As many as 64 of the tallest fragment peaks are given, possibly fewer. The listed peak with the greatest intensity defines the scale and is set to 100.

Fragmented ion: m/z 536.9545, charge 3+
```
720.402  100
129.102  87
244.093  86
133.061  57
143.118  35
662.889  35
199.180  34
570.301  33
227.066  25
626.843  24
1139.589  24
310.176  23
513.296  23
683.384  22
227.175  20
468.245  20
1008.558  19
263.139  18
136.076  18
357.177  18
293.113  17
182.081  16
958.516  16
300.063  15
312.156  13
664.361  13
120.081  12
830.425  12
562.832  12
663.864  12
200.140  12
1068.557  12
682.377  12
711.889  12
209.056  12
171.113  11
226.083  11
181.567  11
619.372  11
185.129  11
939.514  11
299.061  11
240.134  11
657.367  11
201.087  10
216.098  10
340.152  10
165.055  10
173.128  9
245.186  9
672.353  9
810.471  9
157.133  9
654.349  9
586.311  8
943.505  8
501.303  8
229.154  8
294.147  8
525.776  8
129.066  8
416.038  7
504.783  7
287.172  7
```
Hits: {"DQLLAEEKTISAKY": "99%"}
Precursor mass error: +0.6 ppm
Share of listed intensity explained: 35%
Bonds covered: 10 of 13
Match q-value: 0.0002
Precursor neutral mass: 1607.842 Da
Ions assigned:
244.093 b2
570.301 y10²⁺
227.066 b2-NH3
626.843 y11²⁺
1139.589 y10
310.176 y2
683.384 y12²⁺
468.245 y4
136.076 immonium Y
357.177 b3
182.081 y1
664.361 y6-H2O
1068.557 y9
682.377 y6
226.083 b2-H2O
939.514 y8
216.098 a2
340.152 b3-NH3
810.471 y7
525.776 y9-H2O²⁺
287.172 int SAK

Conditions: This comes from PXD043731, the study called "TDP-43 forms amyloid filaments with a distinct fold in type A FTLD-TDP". The sample material stems from Homo sapiens. The digest was prepared with chymotrypsin. Acquired on Orbitrap Eclipse with HCD.